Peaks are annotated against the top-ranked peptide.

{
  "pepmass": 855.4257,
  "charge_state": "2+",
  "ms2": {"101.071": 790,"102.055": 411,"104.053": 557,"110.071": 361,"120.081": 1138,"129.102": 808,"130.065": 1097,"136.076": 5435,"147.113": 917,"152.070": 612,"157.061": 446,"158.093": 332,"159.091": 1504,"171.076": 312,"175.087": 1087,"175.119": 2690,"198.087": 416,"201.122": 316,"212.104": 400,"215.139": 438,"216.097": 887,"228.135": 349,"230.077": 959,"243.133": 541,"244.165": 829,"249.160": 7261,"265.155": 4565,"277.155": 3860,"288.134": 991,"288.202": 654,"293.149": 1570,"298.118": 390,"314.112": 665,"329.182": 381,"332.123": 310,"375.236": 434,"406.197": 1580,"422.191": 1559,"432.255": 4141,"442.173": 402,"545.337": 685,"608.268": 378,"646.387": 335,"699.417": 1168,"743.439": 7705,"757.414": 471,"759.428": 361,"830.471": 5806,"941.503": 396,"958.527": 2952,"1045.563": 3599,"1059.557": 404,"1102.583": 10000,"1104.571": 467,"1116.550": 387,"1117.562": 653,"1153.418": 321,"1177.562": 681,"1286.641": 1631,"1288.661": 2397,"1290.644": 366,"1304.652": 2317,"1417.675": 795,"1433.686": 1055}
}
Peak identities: 101.071 (Q immonium), 102.055 (E immonium), 136.076 (Y immonium), 158.093 (y1-NH3), 159.091 (W immonium), 175.119 (y1), 198.087 (internal SQ-H2O), 201.122 (internal SL), 215.139 (internal TI), 216.097 (internal SQ), 243.133 (internal IE), 249.160 (a2), 277.155 (b2), 288.202 (y2), 314.112 (internal EW[Oxidation]-H2O), 332.123 (internal EW[Oxidation]), 375.236 (y3), 406.197 (b3), 432.255 (y4), 545.337 (y5), 608.268 (b4), 646.387 (y6), 743.439 (y7), 830.471 (y8), 941.503 (y9-NH3), 958.527 (y9), 1045.563 (y10), 1102.583 (y11), 1286.641 (y12-H2O), 1304.652 (y12), 1433.686 (y13)
ID: YIEW[Oxidation]GSQSPTIGSLR [70%]; else anything else [30%]
Precursor neutral mass: 1708.837 Da

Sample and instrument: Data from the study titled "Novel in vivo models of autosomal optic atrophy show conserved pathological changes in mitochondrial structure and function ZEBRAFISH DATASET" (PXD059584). The analysed material came from Danio rerio. Sample conditions: material: larval heads. The peptides come from proteins digested with trypsin. These spectra were measured on Q Exactive. Charge deconvolution was applied to those fragments whose charge was readable.